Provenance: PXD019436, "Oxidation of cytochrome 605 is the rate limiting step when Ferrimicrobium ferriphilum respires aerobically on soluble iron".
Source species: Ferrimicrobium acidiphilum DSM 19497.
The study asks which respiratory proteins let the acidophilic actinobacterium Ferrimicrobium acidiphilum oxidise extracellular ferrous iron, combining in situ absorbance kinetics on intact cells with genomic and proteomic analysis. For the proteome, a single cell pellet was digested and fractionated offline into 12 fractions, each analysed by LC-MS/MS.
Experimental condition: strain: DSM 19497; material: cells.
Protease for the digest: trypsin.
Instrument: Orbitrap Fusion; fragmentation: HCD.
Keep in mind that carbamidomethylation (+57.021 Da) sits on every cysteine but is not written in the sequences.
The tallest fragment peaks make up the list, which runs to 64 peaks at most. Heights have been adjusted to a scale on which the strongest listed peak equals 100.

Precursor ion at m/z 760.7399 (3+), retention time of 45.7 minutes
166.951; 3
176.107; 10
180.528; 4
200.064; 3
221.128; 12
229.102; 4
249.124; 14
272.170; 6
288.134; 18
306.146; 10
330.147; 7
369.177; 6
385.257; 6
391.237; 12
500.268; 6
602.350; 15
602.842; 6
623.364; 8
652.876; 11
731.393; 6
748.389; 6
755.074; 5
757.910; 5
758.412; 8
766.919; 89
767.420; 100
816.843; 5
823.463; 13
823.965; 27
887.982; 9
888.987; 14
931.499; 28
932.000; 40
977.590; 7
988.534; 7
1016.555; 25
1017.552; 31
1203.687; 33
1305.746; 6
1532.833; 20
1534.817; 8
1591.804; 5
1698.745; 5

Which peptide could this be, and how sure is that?
FTGLSELPMTPQ[+0.9840]QLLTHLPR
Chance of being right: 0.95

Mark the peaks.
221.128 (a2+); 229.102 (internal PM); 249.124 (b2+); 272.170 (y2+); 288.134 (b3-H2O+); 306.146 (b3+); 330.147 (internal PMT); 385.257 (y3+); 602.350 (y10++); 623.364 (y5+); 652.876 (y11++); 748.389 (b7+); 755.074 (prec-NH3+++); 757.910 (y13-H2O++); 758.412 (y13-NH3++); 766.919 (y13++); 767.420 (y13++ 13C); 823.463 (y14++); 887.982 (y15++); 931.499 (y16++); 932.000 (y16++ 13C); 977.590 (y8+); 1016.555 (y18++); 1203.687 (y10+); 1532.833 (y13+)

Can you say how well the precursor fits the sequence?
Error -0.2 ppm vs. calculated m/z 760.7401.